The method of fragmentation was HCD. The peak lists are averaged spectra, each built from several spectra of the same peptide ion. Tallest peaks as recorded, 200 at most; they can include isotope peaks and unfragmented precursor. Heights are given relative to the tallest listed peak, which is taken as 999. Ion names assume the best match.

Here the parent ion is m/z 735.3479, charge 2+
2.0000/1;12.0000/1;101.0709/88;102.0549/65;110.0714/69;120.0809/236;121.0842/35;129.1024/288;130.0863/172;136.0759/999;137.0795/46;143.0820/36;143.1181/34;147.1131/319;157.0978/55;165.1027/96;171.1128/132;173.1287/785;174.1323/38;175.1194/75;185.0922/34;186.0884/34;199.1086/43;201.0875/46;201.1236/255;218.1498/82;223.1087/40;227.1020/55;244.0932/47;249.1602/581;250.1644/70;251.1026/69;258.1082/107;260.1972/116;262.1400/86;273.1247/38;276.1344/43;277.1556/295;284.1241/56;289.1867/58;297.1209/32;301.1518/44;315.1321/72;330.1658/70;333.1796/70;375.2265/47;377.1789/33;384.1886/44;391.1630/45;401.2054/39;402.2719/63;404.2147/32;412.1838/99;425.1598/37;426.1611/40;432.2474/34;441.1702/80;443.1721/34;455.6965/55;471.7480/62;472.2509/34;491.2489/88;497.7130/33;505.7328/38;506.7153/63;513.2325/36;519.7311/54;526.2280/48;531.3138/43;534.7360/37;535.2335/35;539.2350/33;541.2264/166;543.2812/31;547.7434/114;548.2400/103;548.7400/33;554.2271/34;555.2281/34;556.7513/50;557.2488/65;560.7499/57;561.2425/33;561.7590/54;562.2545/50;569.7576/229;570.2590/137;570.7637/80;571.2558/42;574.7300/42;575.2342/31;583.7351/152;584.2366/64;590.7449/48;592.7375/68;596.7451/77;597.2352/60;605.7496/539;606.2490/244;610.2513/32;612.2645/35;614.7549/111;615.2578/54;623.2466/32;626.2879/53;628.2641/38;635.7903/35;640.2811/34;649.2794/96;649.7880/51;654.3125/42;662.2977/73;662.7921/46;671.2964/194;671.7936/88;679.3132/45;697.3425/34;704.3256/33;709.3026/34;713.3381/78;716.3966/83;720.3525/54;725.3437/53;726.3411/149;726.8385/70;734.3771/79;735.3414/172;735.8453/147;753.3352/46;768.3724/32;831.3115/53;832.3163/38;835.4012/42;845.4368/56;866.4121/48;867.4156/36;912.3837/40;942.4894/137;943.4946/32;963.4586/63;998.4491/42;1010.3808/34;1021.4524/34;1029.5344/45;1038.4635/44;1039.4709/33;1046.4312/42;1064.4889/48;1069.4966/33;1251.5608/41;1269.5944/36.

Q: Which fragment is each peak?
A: 147.1131: y1, 260.1972: y2, 375.2265: y3, 432.2474: y4, 998.4491: y9, 1069.4966: y10, 1269.5944: y12, 201.1236: b2, 330.1658: b3, 401.2054: b4, 1038.4635: b10, 129.1024: y1-18, 130.0863: y1-17, 543.2812: y5-17, 709.3026: y6-18, 412.1838: y7-17^2+, 1251.5608: y12-18, 626.2879: y12-18^2+, 173.1287: a2, 726.3411: parent-18^2+, 735.3414: parent^2+, 301.1518: int AASA, 101.0709: imm(Q), 102.0549: imm(E), 174.1323: a2 13C, 726.8385: parent-18^2+ 13C, 735.8453: parent^2+ 13C, 1039.4709: b10 13C

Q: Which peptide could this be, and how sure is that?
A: TVEAASALEQGDLK + a potassium ion in place of a proton (+37.956 Da) (site open), 99%

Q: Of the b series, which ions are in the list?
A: b2, b3, b4 and b10.

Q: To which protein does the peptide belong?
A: Galactokinase (galK, P0A6T3), residues 275 to 288.

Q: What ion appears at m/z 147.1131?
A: Peak at m/z 147.1131, assigned y1: the last residue (K), charge 1+.